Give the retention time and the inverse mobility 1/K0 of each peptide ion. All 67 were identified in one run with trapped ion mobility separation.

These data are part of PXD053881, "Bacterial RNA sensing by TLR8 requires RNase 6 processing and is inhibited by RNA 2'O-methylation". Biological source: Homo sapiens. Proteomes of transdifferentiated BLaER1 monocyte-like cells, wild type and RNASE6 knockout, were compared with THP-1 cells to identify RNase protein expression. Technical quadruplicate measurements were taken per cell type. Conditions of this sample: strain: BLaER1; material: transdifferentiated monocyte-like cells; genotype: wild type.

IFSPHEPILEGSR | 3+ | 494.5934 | 43.6 min | 0.763
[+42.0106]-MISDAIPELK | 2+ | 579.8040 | 77.6 min | 0.869
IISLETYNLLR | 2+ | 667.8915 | 76.9 min | 0.968
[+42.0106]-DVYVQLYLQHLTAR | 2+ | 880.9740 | 85.0 min | 1.160
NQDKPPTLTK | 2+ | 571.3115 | 8.2 min | 0.904
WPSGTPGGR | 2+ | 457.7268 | 18.5 min | 0.792
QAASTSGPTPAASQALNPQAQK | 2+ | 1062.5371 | 29.5 min | 1.193
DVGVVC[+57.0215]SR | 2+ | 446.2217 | 13.2 min | 0.793
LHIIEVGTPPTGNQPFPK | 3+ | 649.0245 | 61.7 min | 0.857
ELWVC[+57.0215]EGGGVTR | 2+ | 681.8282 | 49.3 min | 0.946
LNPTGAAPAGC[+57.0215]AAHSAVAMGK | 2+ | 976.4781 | 31.0 min | 1.167
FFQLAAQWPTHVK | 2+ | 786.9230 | 68.8 min | 1.117
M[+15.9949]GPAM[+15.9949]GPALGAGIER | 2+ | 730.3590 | 34.8 min | 0.982
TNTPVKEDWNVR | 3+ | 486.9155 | 26.4 min | 0.794
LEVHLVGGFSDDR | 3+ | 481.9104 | 53.9 min | 0.766
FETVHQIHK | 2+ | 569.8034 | 8.2 min | 0.902
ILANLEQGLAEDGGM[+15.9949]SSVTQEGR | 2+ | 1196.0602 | 63.7 min | 1.273
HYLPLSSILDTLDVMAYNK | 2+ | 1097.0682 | 92.4 min | 1.245
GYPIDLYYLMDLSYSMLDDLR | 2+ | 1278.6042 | 95.4 min | 1.332
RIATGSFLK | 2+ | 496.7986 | 22.2 min | 0.863
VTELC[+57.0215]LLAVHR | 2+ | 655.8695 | 52.3 min | 0.976
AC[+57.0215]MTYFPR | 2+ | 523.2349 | 37.6 min | 0.846
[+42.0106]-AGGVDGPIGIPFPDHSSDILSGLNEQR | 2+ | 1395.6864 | 88.0 min | 1.381
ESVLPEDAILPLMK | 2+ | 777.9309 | 85.0 min | 1.022
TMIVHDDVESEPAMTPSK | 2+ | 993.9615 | 37.7 min | 1.151
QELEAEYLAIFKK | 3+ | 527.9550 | 72.2 min | 0.813
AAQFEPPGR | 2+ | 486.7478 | 19.1 min | 0.772
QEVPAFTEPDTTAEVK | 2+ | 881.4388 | 50.5 min | 1.090
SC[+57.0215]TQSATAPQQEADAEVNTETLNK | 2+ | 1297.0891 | 38.0 min | 1.312
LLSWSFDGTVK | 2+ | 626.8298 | 72.1 min | 0.929
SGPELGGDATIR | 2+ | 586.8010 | 27.7 min | 0.881
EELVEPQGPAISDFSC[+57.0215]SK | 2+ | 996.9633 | 63.4 min | 1.157
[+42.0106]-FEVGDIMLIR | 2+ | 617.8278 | 90.9 min | 0.935
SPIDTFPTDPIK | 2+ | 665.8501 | 61.8 min | 0.968
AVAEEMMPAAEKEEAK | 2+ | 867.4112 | 28.1 min | 1.117
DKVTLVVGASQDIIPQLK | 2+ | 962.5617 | 76.3 min | 1.175
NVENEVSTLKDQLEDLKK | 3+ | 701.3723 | 69.6 min | 0.903
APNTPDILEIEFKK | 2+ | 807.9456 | 66.6 min | 1.044
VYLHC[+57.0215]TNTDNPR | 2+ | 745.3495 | 10.8 min | 1.028
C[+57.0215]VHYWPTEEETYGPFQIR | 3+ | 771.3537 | 72.5 min | 0.921
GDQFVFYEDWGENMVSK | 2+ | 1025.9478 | 84.0 min | 1.163
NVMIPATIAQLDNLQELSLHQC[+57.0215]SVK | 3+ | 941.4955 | 85.1 min | 1.044
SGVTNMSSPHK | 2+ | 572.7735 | 7.0 min | 0.892
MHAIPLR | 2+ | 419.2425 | 15.8 min | 0.799
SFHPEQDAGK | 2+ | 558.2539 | 7.1 min | 0.874
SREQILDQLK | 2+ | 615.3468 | 31.4 min | 0.933
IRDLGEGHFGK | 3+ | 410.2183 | 14.4 min | 0.742
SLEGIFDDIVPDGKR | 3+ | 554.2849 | 78.5 min | 0.825
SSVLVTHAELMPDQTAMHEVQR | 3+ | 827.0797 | 53.4 min | 1.058
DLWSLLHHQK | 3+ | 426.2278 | 60.2 min | 0.725
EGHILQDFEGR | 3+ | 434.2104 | 35.4 min | 0.729
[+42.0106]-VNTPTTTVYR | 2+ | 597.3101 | 30.6 min | 0.907
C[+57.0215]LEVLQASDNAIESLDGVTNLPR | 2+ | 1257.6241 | 87.4 min | 1.290
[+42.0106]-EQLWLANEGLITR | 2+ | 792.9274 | 84.1 min | 1.046
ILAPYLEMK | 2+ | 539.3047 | 62.2 min | 0.897
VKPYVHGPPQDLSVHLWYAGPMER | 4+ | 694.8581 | 66.8 min | 0.879
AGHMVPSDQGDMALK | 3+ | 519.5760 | 26.5 min | 0.737
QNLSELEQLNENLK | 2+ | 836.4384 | 63.7 min | 1.059
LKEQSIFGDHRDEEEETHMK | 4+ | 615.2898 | 24.2 min | 0.857
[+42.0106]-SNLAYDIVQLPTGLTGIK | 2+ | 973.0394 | 91.3 min | 1.159
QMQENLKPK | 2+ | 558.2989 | 7.6 min | 0.892
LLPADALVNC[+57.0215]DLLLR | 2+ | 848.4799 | 86.0 min | 1.103
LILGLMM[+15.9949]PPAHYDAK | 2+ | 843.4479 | 66.3 min | 1.145
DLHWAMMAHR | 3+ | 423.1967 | 39.8 min | 0.712
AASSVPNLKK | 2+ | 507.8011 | 8.5 min | 0.854
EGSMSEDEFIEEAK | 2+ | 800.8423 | 48.6 min | 1.039
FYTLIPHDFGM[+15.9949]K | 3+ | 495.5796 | 63.8 min | 0.808